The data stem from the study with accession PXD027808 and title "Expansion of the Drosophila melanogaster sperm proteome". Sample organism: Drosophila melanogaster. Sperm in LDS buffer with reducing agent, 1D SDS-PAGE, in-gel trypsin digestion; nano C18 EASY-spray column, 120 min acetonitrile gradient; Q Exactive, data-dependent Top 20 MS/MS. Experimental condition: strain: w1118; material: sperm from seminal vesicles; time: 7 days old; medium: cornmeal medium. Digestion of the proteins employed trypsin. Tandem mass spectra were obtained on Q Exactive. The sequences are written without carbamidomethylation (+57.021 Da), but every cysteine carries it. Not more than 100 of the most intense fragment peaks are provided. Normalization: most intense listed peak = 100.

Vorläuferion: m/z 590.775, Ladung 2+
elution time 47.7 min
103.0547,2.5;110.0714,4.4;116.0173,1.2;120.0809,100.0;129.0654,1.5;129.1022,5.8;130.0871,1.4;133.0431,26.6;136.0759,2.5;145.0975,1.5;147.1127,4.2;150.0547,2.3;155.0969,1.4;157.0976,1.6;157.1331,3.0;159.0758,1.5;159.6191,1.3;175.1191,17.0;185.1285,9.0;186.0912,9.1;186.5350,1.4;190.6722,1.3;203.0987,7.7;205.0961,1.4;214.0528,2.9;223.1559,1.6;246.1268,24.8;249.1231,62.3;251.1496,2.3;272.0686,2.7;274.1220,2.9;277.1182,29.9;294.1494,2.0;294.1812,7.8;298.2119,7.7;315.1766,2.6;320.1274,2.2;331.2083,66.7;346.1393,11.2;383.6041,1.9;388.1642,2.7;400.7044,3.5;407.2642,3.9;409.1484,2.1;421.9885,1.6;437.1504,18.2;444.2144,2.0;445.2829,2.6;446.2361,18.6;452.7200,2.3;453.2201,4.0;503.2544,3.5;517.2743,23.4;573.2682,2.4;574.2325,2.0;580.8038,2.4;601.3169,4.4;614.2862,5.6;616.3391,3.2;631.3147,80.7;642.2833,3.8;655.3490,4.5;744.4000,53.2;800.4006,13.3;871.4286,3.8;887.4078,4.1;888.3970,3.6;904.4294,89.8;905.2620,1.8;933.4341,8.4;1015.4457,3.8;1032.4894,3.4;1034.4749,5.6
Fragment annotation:
  120.0809 imm(F)
  129.1022 int GV-CO
  133.0431 imm(C(cam))
  157.0976 int GV
  175.1191 y1
  246.1268 int CL-CO
  249.1231 a2
  274.1220 int CL
  277.1182 b2
  331.2083 y3
  388.1642 int CLN
  409.1484 a3
  437.1504 b3
  446.2361 y4
  452.7200 y8(2+)
  517.2743 y5
  614.2862 y6-NH3
  631.3147 y6
  744.4000 y7
  887.4078 y8-NH3
  904.4294 y8
Possible peptides:
1) FECLNADGVR (almost certain)
PTMs: only the fixed ones; Elemental formula: C49H77N15O17S; Explained intensity: 77%; Bond coverage: 7 of 9